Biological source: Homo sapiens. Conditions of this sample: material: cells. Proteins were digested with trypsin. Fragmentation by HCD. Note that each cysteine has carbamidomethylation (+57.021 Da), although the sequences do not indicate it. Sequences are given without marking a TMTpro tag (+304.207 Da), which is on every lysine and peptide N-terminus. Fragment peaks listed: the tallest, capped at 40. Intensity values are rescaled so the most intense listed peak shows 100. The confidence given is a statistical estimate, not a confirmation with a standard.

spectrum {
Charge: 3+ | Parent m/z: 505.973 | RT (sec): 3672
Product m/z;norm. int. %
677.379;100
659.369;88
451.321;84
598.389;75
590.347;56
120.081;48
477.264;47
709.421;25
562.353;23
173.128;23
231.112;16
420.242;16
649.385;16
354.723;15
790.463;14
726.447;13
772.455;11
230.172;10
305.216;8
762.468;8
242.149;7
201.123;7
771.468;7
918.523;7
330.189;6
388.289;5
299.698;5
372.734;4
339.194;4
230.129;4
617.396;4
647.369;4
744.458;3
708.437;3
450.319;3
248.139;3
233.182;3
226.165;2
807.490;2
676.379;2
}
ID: DGLSLQFK (99%)
Elemental formula: C57[13C]14H116N12[15N]4O19
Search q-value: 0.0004
Taxon: Homo sapiens
Neutral mass: 1514.897 Da
Stretches of unproven order: none
Peak assignments: {"y1": 451.321, "y1^2": 226.165, "y2": 598.389, "y2^2": 299.698, "y3": 726.447, "b1": 420.242, "b2": 477.264, "b3": 590.347, "b4": 677.379, "b5": 790.463, "b6": 918.523, "y3-H2O": 708.437, "y3-NH3": 709.421, "b4-H2O": 659.369, "b5-H2O": 772.455, "a3": 562.353, "a4": 649.385, "a5": 762.468, "internal-LS-CO": 173.128, "internal-LS": 201.123, "internal-LQ": 242.149, "Imm-F": 120.081, "cleaved tag": 305.216}